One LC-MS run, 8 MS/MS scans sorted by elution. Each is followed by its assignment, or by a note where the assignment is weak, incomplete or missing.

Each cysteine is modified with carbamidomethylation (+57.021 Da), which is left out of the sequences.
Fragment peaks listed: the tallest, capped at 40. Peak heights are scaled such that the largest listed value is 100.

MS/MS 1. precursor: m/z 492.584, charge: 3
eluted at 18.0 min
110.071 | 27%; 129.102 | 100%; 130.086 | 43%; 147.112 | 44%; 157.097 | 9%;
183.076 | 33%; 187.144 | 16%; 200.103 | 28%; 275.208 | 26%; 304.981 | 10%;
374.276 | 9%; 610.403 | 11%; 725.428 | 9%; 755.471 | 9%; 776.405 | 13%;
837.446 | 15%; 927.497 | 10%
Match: AQTTM(ox)MADHVVKK [0.80]; alternatively AQTTMM(ox)ADHVVKK [0.15]
Precursor neutral mass: 1474.730 Da
Annotation for the leading candidate:
110.071 | 27% "immonium H"; 129.102 | 100% "y1-H2O"; 130.086 | 43% "y1-NH3"; 147.112 | 44% "y1"; 157.097 | 9% "?";
183.076 | 33% "b2-NH3"; 187.144 | 16% "?"; 200.103 | 28% "b2"; 275.208 | 26% "y2"; 304.981 | 10% "?";
374.276 | 9% "y3"; 610.403 | 11% "y5"; 725.428 | 9% "y6"; 755.471 | 9% "?"; 776.405 | 13% "?";
837.446 | 15% "?"; 927.497 | 10% "y8"

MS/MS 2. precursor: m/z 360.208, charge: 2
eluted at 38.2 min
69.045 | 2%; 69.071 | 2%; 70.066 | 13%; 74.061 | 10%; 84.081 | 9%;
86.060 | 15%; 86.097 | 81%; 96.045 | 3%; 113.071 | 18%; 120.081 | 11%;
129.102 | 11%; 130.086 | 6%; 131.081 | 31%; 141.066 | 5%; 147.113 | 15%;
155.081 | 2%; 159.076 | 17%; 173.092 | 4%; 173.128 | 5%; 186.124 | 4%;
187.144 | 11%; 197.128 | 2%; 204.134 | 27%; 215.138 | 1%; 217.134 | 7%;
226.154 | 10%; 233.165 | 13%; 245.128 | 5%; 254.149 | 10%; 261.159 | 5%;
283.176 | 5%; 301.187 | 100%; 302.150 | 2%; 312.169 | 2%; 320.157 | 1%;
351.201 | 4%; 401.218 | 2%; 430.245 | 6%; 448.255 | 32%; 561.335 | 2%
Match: GTIFPGK [0.99]
Cleavages seen: 5 of 6
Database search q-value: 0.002
Precursor neutral mass: 718.401 Da
Order not fixed by the main ion series: G1-T2
Annotation:
69.045 | 2% "?"; 69.071 | 2% "?"; 70.066 | 13% "immonium P"; 74.061 | 10% "immonium T"; 84.081 | 9% "immonium K-NH3";
86.060 | 15% "?"; 86.097 | 81% "immonium L/I"; 96.045 | 3% "?"; 113.071 | 18% "?"; 120.081 | 11% "immonium F";
129.102 | 11% "y1-H2O"; 130.086 | 6% "y1-NH3"; 131.081 | 31% "a2"; 141.066 | 5% "b2-H2O"; 147.113 | 15% "y1";
155.081 | 2% "int(PG)"; 159.076 | 17% "b2"; 173.092 | 4% "?"; 173.128 | 5% "?"; 186.124 | 4% "y2-H2O";
187.144 | 11% "int(TI-CO)"; 197.128 | 2% "int(TI-H2O)"; 204.134 | 27% "y2"; 215.138 | 1% "int(TI)"; 217.134 | 7% "int(FP-CO)";
226.154 | 10% "?"; 233.165 | 13% "int(IF-CO)"; 245.128 | 5% "int(FP)"; 254.149 | 10% "b3-H2O"; 261.159 | 5% "int(IF)";
283.176 | 5% "y3-H2O"; 301.187 | 100% "y3"; 302.150 | 2% "int(FPG)"; 312.169 | 2% "?"; 320.157 | 1% "?";
351.201 | 4% "prec-H2O^2"; 401.218 | 2% "b4-H2O"; 430.245 | 6% "y4-H2O"; 448.255 | 32% "y4"; 561.335 | 2% "y5"

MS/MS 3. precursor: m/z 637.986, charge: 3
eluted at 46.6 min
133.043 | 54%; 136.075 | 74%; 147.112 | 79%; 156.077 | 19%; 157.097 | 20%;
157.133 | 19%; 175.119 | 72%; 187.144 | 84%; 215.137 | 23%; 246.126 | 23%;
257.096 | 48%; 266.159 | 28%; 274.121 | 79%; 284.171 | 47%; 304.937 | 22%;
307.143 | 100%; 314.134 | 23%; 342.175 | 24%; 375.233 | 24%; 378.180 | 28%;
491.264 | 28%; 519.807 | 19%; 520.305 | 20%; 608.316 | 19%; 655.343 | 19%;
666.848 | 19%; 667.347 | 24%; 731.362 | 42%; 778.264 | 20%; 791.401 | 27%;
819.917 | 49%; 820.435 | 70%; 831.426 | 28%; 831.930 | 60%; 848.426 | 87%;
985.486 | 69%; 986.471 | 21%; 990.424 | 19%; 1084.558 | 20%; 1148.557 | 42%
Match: ICPSELQVHGSGGVIACK [0.99]
Cleavages seen: 9 of 17
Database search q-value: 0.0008
Precursor neutral mass: 1910.936 Da
Order not fixed by the main ion series: I1-C2, P3-Q7, S11-V14
Annotation:
133.043 | 54% "immonium C(cam)"; 136.075 | 74% "?"; 147.112 | 79% "y1"; 156.077 | 19% "?"; 157.097 | 20% "?";
157.133 | 19% "?"; 175.119 | 72% "?"; 187.144 | 84% "?"; 215.137 | 23% "?"; 246.126 | 23% "a2";
257.096 | 48% "?"; 266.159 | 28% "?"; 274.121 | 79% "b2"; 284.171 | 47% "?"; 304.937 | 22% "?";
307.143 | 100% "y2"; 314.134 | 23% "int(PSE)"; 342.175 | 24% "?"; 375.233 | 24% "?"; 378.180 | 28% "y3";
491.264 | 28% "y4"; 519.807 | 19% "?"; 520.305 | 20% "?"; 608.316 | 19% "?"; 655.343 | 19% "?";
666.848 | 19% "?"; 667.347 | 24% "?"; 731.362 | 42% "?"; 778.264 | 20% "?"; 791.401 | 27% "y8";
819.917 | 49% "y16^2"; 820.435 | 70% "?"; 831.426 | 28% "?"; 831.930 | 60% "?"; 848.426 | 87% "y9";
985.486 | 69% "y10"; 986.471 | 21% "?"; 990.424 | 19% "?"; 1084.558 | 20% "y11"; 1148.557 | 42% "?"

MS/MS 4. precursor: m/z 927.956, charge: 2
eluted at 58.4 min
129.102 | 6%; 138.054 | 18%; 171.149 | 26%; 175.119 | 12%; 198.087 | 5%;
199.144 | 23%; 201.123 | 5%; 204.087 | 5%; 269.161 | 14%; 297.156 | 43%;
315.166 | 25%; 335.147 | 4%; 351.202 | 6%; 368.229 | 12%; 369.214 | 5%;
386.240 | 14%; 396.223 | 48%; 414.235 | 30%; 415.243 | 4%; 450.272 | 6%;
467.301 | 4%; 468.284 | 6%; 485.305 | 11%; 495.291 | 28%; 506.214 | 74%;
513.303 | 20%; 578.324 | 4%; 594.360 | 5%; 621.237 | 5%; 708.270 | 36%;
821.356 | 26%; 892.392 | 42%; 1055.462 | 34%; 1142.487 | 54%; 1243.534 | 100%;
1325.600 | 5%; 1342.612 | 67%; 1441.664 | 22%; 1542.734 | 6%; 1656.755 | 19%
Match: VVGGTVVTSYALSDGNCR [0.99]
Cleavages seen: 14 of 17
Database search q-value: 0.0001
Precursor neutral mass: 1853.897 Da
Order not fixed by the main ion series: G15-N16
Annotation:
129.102 | 6% "?"; 138.054 | 18% "?"; 171.149 | 26% "a2"; 175.119 | 12% "y1"; 198.087 | 5% "?";
199.144 | 23% "b2"; 201.123 | 5% "int(TV)"; 204.087 | 5% "?"; 269.161 | 14% "?"; 297.156 | 43% "?";
315.166 | 25% "int(VGGT)"; 335.147 | 4% "y2"; 351.202 | 6% "?"; 368.229 | 12% "?"; 369.214 | 5% "?";
386.240 | 14% "a5"; 396.223 | 48% "b5-H2O"; 414.235 | 30% "b5"; 415.243 | 4% "?"; 450.272 | 6% "?";
467.301 | 4% "?"; 468.284 | 6% "?"; 485.305 | 11% "a6"; 495.291 | 28% "b6-H2O"; 506.214 | 74% "y4";
513.303 | 20% "b6"; 578.324 | 4% "?"; 594.360 | 5% "b7-H2O"; 621.237 | 5% "y5"; 708.270 | 36% "y6";
821.356 | 26% "y7"; 892.392 | 42% "y8"; 1055.462 | 34% "y9"; 1142.487 | 54% "y10"; 1243.534 | 100% "y11";
1325.600 | 5% "y12-NH3"; 1342.612 | 67% "y12"; 1441.664 | 22% "y13"; 1542.734 | 6% "y14"; 1656.755 | 19% "y16"

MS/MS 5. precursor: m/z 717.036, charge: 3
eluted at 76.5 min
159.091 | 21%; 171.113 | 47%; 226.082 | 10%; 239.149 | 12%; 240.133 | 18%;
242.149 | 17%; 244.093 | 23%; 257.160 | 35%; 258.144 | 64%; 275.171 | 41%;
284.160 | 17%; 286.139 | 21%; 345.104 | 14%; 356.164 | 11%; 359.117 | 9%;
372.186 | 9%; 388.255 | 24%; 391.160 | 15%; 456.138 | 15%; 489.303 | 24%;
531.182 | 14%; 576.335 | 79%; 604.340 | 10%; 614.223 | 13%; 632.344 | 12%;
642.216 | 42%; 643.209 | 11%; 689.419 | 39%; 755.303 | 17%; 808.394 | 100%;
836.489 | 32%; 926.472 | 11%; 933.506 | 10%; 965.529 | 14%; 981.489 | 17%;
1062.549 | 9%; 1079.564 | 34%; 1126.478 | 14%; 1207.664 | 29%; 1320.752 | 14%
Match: AVQDDNWLKNEFISTIQK [0.99]
Cleavages seen: 11 of 17
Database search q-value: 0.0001
Precursor neutral mass: 2148.086 Da
Order not fixed by the main ion series: A1-V2, Q3-W7, Q17-K18
Annotation:
159.091 | 21% "immonium W"; 171.113 | 47% "b2"; 226.082 | 10% "?"; 239.149 | 12% "?"; 240.133 | 18% "?";
242.149 | 17% "int(IQ)"; 244.093 | 23% "int(QD)"; 257.160 | 35% "y2-H2O"; 258.144 | 64% "y2-NH3"; 275.171 | 41% "y2";
284.160 | 17% "?"; 286.139 | 21% "?"; 345.104 | 14% "int(DDN)"; 356.164 | 11% "?"; 359.117 | 9% "int(QDD)";
372.186 | 9% "int(KNE)"; 388.255 | 24% "y3"; 391.160 | 15% "int(NEF)"; 456.138 | 15% "?"; 489.303 | 24% "y4";
531.182 | 14% "int(DDNW)"; 576.335 | 79% "y5"; 604.340 | 10% "y10^2"; 614.223 | 13% "?"; 632.344 | 12% "?";
642.216 | 42% "?"; 643.209 | 11% "?"; 689.419 | 39% "y6"; 755.303 | 17% "?"; 808.394 | 100% "?";
836.489 | 32% "y7"; 926.472 | 11% "?"; 933.506 | 10% "?"; 965.529 | 14% "y8"; 981.489 | 17% "y16-NH3^2";
1062.549 | 9% "y9-NH3"; 1079.564 | 34% "y9"; 1126.478 | 14% "?"; 1207.664 | 29% "y10"; 1320.752 | 14% "y11"

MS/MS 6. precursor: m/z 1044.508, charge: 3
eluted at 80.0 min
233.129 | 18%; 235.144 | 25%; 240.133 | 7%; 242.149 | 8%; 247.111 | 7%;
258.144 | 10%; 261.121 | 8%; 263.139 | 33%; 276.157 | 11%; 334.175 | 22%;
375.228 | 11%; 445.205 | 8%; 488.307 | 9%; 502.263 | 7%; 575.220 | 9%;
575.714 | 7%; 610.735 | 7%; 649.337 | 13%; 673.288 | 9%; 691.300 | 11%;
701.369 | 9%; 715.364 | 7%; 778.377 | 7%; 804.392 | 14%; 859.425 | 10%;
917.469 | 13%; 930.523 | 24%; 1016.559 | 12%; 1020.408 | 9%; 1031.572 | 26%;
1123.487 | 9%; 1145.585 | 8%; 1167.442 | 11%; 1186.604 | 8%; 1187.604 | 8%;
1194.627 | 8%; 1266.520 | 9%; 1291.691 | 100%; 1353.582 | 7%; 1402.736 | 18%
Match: VYAPAFENCATEM(ox)VLQPYTGGSQILVEK [0.99]
Cleavages seen: 14 of 27
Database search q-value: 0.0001
Precursor neutral mass: 3130.502 Da
Order not fixed by the main ion series: V1-Y2, P4-A5, N8-A10, T11-E12, M13-Q16, G20-I24, E27-K28
Annotation:
233.129 | 18% "int(PY-CO)"; 235.144 | 25% "a2"; 240.133 | 7% "int(APA)"; 242.149 | 8% "int(LQ)"; 247.111 | 7% "int(M(ox)V)";
258.144 | 10% "y2-H2O"; 261.121 | 8% "int(PY)"; 263.139 | 33% "b2"; 276.157 | 11% "y2"; 334.175 | 22% "b3";
375.228 | 11% "y3"; 445.205 | 8% "int(PAFE)"; 488.307 | 9% "y4"; 502.263 | 7% "b5"; 575.220 | 9% "?";
575.714 | 7% "?"; 610.735 | 7% "?"; 649.337 | 13% "b6"; 673.288 | 9% "?"; 691.300 | 11% "?";
701.369 | 9% "y13-H2O^2"; 715.364 | 7% "?"; 778.377 | 7% "b7"; 804.392 | 14% "?"; 859.425 | 10% "?";
917.469 | 13% "?"; 930.523 | 24% "y9"; 1016.559 | 12% "?"; 1020.408 | 9% "?"; 1031.572 | 26% "y10";
1123.487 | 9% "b10"; 1145.585 | 8% "?"; 1167.442 | 11% "?"; 1186.604 | 8% "?"; 1187.604 | 8% "?";
1194.627 | 8% "y11"; 1266.520 | 9% "?"; 1291.691 | 100% "y12"; 1353.582 | 7% "b12"; 1402.736 | 18% "y13-NH3"

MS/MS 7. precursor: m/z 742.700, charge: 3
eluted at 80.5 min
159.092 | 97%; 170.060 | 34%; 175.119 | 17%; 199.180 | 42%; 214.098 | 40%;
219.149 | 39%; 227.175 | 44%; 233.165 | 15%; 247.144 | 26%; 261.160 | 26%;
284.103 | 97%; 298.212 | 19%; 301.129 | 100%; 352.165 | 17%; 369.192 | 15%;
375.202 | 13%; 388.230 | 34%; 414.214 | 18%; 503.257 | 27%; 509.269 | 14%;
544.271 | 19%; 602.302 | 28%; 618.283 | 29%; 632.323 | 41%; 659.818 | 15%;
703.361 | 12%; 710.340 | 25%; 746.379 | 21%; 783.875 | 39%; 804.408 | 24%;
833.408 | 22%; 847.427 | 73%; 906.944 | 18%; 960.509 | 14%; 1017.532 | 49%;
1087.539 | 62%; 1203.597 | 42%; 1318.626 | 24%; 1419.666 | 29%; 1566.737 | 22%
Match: WNIFVFTDGEGITKDDNVR [0.99]
Cleavages seen: 15 of 18
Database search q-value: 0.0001
Precursor neutral mass: 2225.078 Da
Order not fixed by the main ion series: W1-N2, G9-E10, N17-V18
Annotation:
159.092 | 97% "immonium W"; 170.060 | 34% "?"; 175.119 | 17% "y1"; 199.180 | 42% "?"; 214.098 | 40% "?";
219.149 | 39% "int(FV-CO)"; 227.175 | 44% "?"; 233.165 | 15% "int(IF-CO)"; 247.144 | 26% "int(FV)"; 261.160 | 26% "int(IF)";
284.103 | 97% "b2-NH3"; 298.212 | 19% "?"; 301.129 | 100% "b2"; 352.165 | 17% "?"; 369.192 | 15% "?";
375.202 | 13% "int(NIF)"; 388.230 | 34% "y3"; 414.214 | 18% "b3"; 503.257 | 27% "y4"; 509.269 | 14% "y9^2";
544.271 | 19% "?"; 602.302 | 28% "y11^2"; 618.283 | 29% "y5"; 632.323 | 41% "?"; 659.818 | 15% "y12^2";
703.361 | 12% "?"; 710.340 | 25% "y13^2"; 746.379 | 21% "y6"; 783.875 | 39% "y14^2"; 804.408 | 24% "?";
833.408 | 22% "y15^2"; 847.427 | 73% "y7"; 906.944 | 18% "y16^2"; 960.509 | 14% "y8"; 1017.532 | 49% "y9";
1087.539 | 62% "?"; 1203.597 | 42% "y11"; 1318.626 | 24% "y12"; 1419.666 | 29% "y13"; 1566.737 | 22% "y14"
Apparently also in the isolation window: ILATPWTAPAWMK/2 at m/z 743.40, with b2 227.175, b3 298.212, y5 632.323, y6 703.361, y7 804.408, y9 1087.539

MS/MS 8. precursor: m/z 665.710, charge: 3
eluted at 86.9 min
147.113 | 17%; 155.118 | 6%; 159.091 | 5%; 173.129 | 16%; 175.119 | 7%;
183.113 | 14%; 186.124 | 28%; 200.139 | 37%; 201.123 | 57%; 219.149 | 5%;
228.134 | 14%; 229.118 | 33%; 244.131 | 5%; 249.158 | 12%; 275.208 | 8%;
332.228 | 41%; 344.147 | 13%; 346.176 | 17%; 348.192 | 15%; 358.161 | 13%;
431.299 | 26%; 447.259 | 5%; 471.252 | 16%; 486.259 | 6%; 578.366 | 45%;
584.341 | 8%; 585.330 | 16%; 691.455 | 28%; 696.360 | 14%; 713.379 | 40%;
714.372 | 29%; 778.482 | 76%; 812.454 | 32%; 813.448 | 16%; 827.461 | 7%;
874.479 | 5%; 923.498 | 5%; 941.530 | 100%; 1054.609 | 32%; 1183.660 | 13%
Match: NLKDLEVELYSIFVGKK [0.99]
Cleavages seen: 14 of 16
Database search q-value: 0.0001
Precursor neutral mass: 1994.108 Da
Order not fixed by the main ion series: N1-L2, K3-D4
Annotation:
147.113 | 17% "y1"; 155.118 | 6% "?"; 159.091 | 5% "?"; 173.129 | 16% "int(SI-CO)"; 175.119 | 7% "?";
183.113 | 14% "int(SI-H2O)"; 186.124 | 28% "int(GK)"; 200.139 | 37% "a2"; 201.123 | 57% "int(SI)"; 219.149 | 5% "?";
228.134 | 14% "b2"; 229.118 | 33% "int(DL)"; 244.131 | 5% "int(KD)"; 249.158 | 12% "?"; 275.208 | 8% "y2";
332.228 | 41% "y3"; 344.147 | 13% "?"; 346.176 | 17% "?"; 348.192 | 15% "b6-H2O^2"; 358.161 | 13% "int(DLE)";
431.299 | 26% "y4"; 447.259 | 5% "int(SIFV)"; 471.252 | 16% "b4"; 486.259 | 6% "int(KDLE)"; 578.366 | 45% "y5";
584.341 | 8% "b5"; 585.330 | 16% "?"; 691.455 | 28% "y6"; 696.360 | 14% "b6-NH3"; 713.379 | 40% "b6";
714.372 | 29% "?"; 778.482 | 76% "y7"; 812.454 | 32% "b7"; 813.448 | 16% "?"; 827.461 | 7% "?";
874.479 | 5% "?"; 923.498 | 5% "b8-H2O"; 941.530 | 100% "y8"; 1054.609 | 32% "y9"; 1183.660 | 13% "y10"

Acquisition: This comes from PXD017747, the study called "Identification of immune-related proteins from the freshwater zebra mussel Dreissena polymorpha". Sample origin: Dreissena polymorpha. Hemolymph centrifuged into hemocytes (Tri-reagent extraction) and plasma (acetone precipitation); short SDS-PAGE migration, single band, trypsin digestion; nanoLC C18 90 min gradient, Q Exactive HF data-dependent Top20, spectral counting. The peptides come from proteins digested with trypsin. Instrument for these spectra: Q Exactive HF.